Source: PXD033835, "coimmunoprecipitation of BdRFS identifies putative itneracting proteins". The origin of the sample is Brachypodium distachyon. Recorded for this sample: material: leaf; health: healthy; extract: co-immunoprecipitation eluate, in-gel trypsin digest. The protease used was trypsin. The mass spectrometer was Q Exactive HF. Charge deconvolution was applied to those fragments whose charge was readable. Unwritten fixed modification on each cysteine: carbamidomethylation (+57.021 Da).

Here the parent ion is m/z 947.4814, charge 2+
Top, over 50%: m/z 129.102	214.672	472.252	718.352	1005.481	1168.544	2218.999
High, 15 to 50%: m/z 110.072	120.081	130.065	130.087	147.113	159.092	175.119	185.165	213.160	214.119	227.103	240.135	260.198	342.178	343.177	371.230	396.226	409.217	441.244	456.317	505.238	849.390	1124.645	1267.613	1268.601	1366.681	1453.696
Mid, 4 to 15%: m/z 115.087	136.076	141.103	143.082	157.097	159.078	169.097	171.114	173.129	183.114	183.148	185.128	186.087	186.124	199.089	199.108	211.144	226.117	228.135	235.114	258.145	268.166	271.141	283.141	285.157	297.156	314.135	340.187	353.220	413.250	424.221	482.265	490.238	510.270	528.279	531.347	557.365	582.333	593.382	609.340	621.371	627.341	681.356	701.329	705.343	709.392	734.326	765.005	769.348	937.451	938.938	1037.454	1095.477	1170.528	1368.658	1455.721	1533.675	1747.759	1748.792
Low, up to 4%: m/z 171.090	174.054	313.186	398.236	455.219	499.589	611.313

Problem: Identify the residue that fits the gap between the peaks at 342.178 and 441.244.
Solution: Delta = 99.066; match: valine (V) (residue mass 99.068).

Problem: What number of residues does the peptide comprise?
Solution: Residues: 18.

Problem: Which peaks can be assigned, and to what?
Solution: y_1+ +R 175.119 | y_3+ +AY 409.217 | y_6+ +PPD 718.352 | y_7+ +M 849.390 | y_9+ +GV 1005.481 | y_10+ +Y 1168.544 | y_11+ +V 1267.613 | y_12+ +V 1366.681 | y_13+ +S 1453.696 | b_3+ +AGV 228.135 | b_4+ +N 342.178 | b_5+ +V 441.244 | b_6+ +S 528.279 | b_7+ +V 627.341 | y_6-NH3+ 701.329 | b_5-NH3+ 424.221 | b_6-H2O+ 510.270 | b_7-H2O+ 609.340 | b_8-NH3+ 709.392 | a_5+ 413.250 | internal GVN 271.141 | internal VNV 313.186 | imm(Y) 136.076

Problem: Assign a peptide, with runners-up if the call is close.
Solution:
* AGVNVSVVYGVMPPDAYR (99%)

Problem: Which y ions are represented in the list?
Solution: y1, y3, y6, y7, y9, y10, y11, y12 and y13.